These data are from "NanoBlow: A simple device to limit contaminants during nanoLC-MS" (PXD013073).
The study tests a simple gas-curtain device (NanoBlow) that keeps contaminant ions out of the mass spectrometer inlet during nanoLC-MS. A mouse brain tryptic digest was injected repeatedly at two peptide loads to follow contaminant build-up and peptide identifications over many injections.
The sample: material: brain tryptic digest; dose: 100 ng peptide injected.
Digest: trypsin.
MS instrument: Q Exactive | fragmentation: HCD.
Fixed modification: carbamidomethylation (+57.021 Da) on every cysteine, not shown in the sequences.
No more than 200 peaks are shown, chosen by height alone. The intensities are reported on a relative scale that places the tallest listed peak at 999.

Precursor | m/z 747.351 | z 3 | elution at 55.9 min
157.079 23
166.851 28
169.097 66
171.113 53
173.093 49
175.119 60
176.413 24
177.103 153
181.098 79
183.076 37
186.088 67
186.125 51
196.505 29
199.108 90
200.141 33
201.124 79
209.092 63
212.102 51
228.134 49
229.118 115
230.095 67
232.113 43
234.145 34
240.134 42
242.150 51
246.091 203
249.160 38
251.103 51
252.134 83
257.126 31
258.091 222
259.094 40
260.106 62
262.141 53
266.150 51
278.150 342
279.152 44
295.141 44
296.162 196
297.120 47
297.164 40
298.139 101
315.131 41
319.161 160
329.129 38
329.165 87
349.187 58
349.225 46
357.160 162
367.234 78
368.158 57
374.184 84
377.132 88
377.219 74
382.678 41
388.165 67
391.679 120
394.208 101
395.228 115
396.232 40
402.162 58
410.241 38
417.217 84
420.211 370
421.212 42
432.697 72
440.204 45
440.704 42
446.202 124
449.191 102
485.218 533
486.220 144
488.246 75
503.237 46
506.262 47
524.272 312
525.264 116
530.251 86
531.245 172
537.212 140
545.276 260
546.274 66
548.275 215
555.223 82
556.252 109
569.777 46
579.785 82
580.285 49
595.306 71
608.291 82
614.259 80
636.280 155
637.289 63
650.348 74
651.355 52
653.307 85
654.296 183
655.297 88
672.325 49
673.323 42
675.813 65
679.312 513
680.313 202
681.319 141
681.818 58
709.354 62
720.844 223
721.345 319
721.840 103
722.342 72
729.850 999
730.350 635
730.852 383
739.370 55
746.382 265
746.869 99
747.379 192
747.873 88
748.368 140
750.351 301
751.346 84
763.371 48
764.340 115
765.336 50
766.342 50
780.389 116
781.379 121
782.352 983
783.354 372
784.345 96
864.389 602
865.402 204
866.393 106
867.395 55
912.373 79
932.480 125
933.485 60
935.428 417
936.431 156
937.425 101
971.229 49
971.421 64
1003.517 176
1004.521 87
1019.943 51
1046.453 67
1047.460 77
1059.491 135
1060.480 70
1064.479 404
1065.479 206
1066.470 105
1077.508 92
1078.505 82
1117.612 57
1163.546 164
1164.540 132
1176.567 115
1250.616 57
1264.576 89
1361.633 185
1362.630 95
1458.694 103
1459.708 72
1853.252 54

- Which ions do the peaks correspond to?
  m/z 262.14: y2
m/z 319.16: y3
m/z 420.21: y4
m/z 548.28: y5
m/z 679.31: y6
m/z 750.35: y7
m/z 864.39: y8
m/z 432.70: y8++
m/z 935.43: y9
m/z 1064.48: y10
m/z 1163.55: y11
m/z 1264.58: y12
m/z 1361.63: y13
m/z 1458.69: y14
m/z 729.85: y14++
m/z 298.14: b3
m/z 555.22: b5
m/z 654.30: b6
m/z 782.35: b7
m/z 1077.51: b10
m/z 1176.57: b11
m/z 530.25: y5-H2O
m/z 531.25: y5-NH3
m/z 1046.45: y10-H2O
m/z 1047.46: y10-NH3
m/z 672.33: y13-H2O++
m/z 720.84: y14-H2O++
m/z 721.35: y14-NH3++
m/z 209.09: b2-H2O
m/z 537.21: b5-H2O
m/z 636.28: b6-H2O
m/z 764.34: b7-H2O
m/z 1059.49: b10-H2O
m/z 1060.48: b10-NH3
m/z 199.11: a2
m/z 169.10: PA internal
m/z 186.09: AN internal
m/z 200.14: VQ-CO internal
m/z 201.12: TV internal
m/z 228.13: VQ internal
m/z 229.12: VE internal
m/z 230.10: PC-CO internal
m/z 232.11: CV-CO internal
m/z 257.13: ANA internal
m/z 258.09: PC internal
m/z 260.11: CV internal
m/z 266.15: PAP internal
m/z 278.15: PPT-H2O internal
m/z 296.16: PPT internal
m/z 297.12: EAN-H2O internal
m/z 315.13: EAN internal
m/z 329.13: APC internal
m/z 357.16: PCV internal
m/z 388.17: CVQ internal
m/z 395.23: PPTV internal
m/z 402.16: QTGD internal
m/z 485.22: PCVQ internal
m/z 524.27: PPTVE internal
m/z 653.31: PAPCVQ internal
m/z 259.09: PC internal isotope
m/z 279.15: PPT-H2O internal isotope
m/z 297.16: PPT internal isotope
m/z 396.23: PPTV internal isotope
m/z 421.21: y4 isotope
m/z 486.22: PCVQ internal isotope
m/z 637.29: b6-H2O isotope
m/z 655.30: b6 isotope
m/z 680.31: y6 isotope
m/z 681.32: y6 2nd isotope
m/z 721.84: y14-NH3++ isotope
m/z 722.34: y14-NH3++ 2nd isotope
m/z 730.35: y14++ isotope
m/z 730.85: y14++ 2nd isotope
m/z 783.35: b7 isotope
m/z 936.43: y9 isotope
m/z 937.43: y9 2nd isotope
m/z 1065.48: y10 isotope
m/z 1078.51: b10 isotope
m/z 1164.54: y11 isotope
m/z 1362.63: y13 isotope
m/z 1459.71: y14 isotope

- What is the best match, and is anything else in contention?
  EPAPCVQPPTVEANAMQTGDK (prob. 0.99)

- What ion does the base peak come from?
  The annotation at m/z 729.850 is y14++, which stands for the last 14 residues (PPTVEANAMQTGDK), charge 2+.

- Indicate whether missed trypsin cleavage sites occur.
  Count: 0.

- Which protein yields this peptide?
  Breast carcinoma-amplified sequence 1 homolog (Bcas1, Q80YN3), residues 570 to 590.

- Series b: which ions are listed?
  b3, b5, b6, b7, b10 and b11.